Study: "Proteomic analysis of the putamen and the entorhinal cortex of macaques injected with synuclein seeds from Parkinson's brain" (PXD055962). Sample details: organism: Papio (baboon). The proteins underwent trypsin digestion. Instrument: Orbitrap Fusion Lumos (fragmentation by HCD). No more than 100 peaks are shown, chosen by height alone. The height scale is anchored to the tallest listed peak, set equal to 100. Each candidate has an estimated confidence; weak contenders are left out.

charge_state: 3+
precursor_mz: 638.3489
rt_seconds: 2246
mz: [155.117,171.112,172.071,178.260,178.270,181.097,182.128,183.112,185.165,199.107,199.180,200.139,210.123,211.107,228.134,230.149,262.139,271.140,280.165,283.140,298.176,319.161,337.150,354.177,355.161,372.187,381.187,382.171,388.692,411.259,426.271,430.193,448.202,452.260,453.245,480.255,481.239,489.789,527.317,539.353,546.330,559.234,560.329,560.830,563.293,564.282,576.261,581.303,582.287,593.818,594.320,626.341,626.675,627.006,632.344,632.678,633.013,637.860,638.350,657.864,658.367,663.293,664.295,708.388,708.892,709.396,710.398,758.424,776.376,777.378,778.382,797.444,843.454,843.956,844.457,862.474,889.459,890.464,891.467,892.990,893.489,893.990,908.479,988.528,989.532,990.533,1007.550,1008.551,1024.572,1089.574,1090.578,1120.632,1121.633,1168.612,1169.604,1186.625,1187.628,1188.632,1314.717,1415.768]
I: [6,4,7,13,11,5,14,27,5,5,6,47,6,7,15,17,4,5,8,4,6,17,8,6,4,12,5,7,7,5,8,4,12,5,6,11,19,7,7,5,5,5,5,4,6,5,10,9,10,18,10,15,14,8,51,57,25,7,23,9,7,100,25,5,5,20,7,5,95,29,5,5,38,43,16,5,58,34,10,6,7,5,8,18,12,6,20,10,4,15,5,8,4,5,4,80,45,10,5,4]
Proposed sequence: QVGNVTKPTVIISQEGDK (99%)
Chemical formula: C82H141N23O29
Theoretical neutral mass: 1912.0266 Da
Mass error: -0.9 ppm
Source protein: Cytosolic fatty-acid binding proteins domain-containing protein (A0A8I5N3N2)
Protein positions: 32-49
Observed mass: 1912.025 Da
Annotation: 262.139 is y2 +DK, 319.161 is y3 +G, 448.202 is y4 +E, 576.261 is y5 +Q, 663.293 is y6 +S, 776.376 is y7 +I, 388.692 is y7^2, 889.459 is y8 +I, 988.528 is y9 +V, 1089.574 is y10 +T, 1186.625 is y11 +P, 593.818 is y11^2, 1314.717 is y12 +K, 657.864 is y12^2, 1415.768 is y13 +T, 708.388 is y13^2, 843.454 is y16^2 +GNV, 892.990 is y17^2 +V, 228.134 is b2 +QV, 1024.572 is b10, 430.193 is y4-18, 559.234 is y5-17, 1168.612 is y11-18, 210.123 is b2-18, 211.107 is b2-17, 381.187 is b4-18, 382.171 is b4-17, 480.255 is b5-18, 481.239 is b5-17, 581.303 is b6-18, 582.287 is b6-17, 709.396 is b7-18, 908.479 is b9-17, 1007.550 is b10-17, 1120.632 is b11-17, 560.329 is b11-18^2, 200.139 is a2, 632.344 is precursor-18^3, 638.350 is precursor^3, 171.112 is int(PT-28), 172.071 is int(GN), 181.097 is int(PT-18), 199.107 is int(PT), 230.149 is int(TK), 271.140 is int(VGN), 280.165 is int(PTV-18), 298.176 is int(PTV), 372.187 is int(GNVT), 411.259 is int(PTVI), 426.271 is int(VTKP), 560.830 is b11-18^2+i, 594.320 is y11^2+i, 632.678 is precursor-18^3+i, 633.013 is precursor-18^3+2i, 658.367 is y12^2+i, 664.295 is y6+i, 708.892 is y13^2+i, 710.398 is b7-18+i, 777.378 is y7+i, 778.382 is y7+2i, 843.956 is y16^2+i, 844.457 is y16^2+2i, 890.464 is y8+i, 891.467 is y8+2i, 893.489 is y17^2+i, 893.990 is y17^2+2i, 989.532 is y9+i, 990.533 is y9+2i, 1008.551 is b10-17+i, 1090.578 is y10+i, 1121.633 is b11-17+i, 1187.628 is y11+i, 1188.632 is y11+2i